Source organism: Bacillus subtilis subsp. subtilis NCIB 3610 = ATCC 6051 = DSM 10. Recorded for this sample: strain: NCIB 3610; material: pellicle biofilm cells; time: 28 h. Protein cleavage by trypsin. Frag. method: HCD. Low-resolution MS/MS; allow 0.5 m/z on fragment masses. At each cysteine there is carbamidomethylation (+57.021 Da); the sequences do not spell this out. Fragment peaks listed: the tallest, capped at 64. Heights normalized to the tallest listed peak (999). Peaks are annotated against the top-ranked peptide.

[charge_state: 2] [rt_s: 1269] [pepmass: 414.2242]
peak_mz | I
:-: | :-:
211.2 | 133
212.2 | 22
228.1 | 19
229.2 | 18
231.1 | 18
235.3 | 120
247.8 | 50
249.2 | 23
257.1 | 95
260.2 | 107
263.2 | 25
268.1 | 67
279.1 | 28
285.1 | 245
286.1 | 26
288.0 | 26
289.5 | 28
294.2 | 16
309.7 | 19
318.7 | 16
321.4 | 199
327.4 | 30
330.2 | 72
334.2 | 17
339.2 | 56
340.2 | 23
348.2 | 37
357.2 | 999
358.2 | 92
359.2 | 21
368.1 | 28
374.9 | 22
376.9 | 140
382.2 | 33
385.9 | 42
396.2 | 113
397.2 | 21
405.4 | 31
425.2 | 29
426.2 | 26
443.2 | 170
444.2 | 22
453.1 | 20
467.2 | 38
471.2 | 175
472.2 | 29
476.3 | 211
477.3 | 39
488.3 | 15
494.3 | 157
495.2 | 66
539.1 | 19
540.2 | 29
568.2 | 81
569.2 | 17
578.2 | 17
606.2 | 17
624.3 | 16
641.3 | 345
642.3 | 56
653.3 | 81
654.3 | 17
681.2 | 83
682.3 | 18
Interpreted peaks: y2 +IK = 260.2; y3 +P = 357.2; y4 +H = 494.3; y5 +F = 641.3; y5++ = 321.4; b4 = 471.2; b5 +P = 568.2; b6 +I = 681.2; y3-H2O = 339.2; y4-H2O = 476.3; b4-H2O = 453.1; a4 = 443.2; a5 = 540.2; a6 = 653.3; y3 M+1 = 358.2; b4 M+1 = 472.2; y4 M+1 = 495.2; b5 M+1 = 569.2; y5 M+1 = 642.3; b6 M+1 = 682.3
Shortlist:
- GEFHPIK	very high
Mass error: +0.1 ppm | Intensity explained: 61% | Neutral mass: 826.434 Da | Order taken from the database: G1-E2